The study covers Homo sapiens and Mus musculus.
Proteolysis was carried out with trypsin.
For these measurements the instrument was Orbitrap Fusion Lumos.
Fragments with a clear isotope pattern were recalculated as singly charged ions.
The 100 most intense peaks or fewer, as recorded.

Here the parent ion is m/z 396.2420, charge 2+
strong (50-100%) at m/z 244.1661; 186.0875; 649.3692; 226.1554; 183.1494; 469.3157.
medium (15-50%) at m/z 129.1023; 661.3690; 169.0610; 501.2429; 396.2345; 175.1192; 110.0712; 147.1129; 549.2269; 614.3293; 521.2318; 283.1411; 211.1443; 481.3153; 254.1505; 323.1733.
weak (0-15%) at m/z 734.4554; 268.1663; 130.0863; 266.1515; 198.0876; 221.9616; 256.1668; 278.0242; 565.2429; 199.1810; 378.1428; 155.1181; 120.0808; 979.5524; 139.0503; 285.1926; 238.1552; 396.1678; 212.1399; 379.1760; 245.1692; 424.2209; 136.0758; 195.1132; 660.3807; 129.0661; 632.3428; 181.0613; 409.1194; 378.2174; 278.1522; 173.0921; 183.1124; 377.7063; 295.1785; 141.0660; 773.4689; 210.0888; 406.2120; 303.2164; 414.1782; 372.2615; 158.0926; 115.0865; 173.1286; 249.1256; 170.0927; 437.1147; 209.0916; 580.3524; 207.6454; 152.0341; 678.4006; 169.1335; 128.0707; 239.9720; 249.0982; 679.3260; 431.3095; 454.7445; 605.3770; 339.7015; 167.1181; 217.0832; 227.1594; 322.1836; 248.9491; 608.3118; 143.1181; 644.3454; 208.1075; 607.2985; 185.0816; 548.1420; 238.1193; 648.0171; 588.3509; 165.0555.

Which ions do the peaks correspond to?
147.1129 -> y1 +K, 244.1661 -> y2 +P, 372.2615 -> y3 +K, 469.3157 -> y4 +P, 323.1733 -> b3 +QPP, 129.1023 -> y1-H2O, 130.0863 -> y1-NH3, 226.1554 -> y2-H2O, 208.1075 -> b2-H2O, 209.0916 -> b2-NH3, 266.1515 -> b5-NH3²⁺, 295.1785 -> a3, 227.1594 -> y2-H2O 13C, 245.1692 -> y2 13C

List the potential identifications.
QPPPKPK
Reliability: 85%